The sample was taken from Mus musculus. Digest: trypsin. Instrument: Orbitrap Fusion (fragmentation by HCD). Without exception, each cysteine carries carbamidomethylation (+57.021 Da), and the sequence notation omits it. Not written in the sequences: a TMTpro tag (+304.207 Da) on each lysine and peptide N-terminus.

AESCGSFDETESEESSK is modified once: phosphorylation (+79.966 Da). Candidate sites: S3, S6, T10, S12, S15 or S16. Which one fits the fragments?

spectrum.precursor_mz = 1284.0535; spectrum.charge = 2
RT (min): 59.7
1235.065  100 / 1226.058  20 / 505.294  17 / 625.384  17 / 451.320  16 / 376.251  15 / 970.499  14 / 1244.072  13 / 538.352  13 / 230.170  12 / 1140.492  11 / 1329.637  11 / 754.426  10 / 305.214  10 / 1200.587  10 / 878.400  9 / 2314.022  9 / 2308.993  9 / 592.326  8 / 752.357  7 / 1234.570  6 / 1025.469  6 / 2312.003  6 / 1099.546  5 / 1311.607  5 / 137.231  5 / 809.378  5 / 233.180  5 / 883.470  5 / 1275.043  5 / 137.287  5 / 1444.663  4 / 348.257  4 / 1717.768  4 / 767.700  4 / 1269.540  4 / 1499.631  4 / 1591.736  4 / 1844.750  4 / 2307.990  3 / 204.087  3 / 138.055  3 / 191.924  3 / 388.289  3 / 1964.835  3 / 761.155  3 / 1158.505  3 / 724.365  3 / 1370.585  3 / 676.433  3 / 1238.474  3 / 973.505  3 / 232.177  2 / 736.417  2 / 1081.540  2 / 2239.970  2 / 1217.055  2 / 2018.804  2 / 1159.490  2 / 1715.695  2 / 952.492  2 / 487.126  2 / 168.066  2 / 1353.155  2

Fits S6, not S3: b3 at 592.326, b4 at 752.357 and b5 at 809.378. When tested against y8 at 1200.587, y9 at 1329.637 and y10 at 1444.663, the placement at S6 holds and the placement at T10 does not. The signal assigned to y6 at 970.499, y8 at 1200.587 and y9 at 1329.637 is compatible with S6 and not with S12. It is on S6, making the peptide AESCGS[+79.9663]FDETESEESSK.

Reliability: confident, 99%
Marked peaks: 1235.065 is parent-98^2+ | 505.294 is b2 | 625.384 is y3 | 451.320 is y1 | 376.251 is b1 | 970.499 is y6 | 538.352 is y2 | 1140.492 is b8-98 | 1329.637 is y9 | 754.426 is y4 | 305.214 is intact tag | 1200.587 is y8 | 878.400 is b6-98 | 592.326 is b3 | 752.357 is b4 | 1025.469 is b7-98 | 1099.546 is y7 | 809.378 is b5 | 883.470 is y5 | 1275.043 is parent-18^2+ | 1444.663 is y10 | 348.257 is a1 | 1717.768 is y13-98 | 1269.540 is b9-98 | 1499.631 is b11-98 | 1591.736 is y11 | 1844.750 is b14-98 | 1964.835 is y15-98 | 724.365 is a4 | 1370.585 is b10-98 | 1238.474 is b8 | 736.417 is y4-18 | 1081.540 is y7-18 | 2018.804 is b16-98 | 1715.695 is b13-98 | 952.492 is y6-18 | 487.126 is int. GS[+79.9663]FD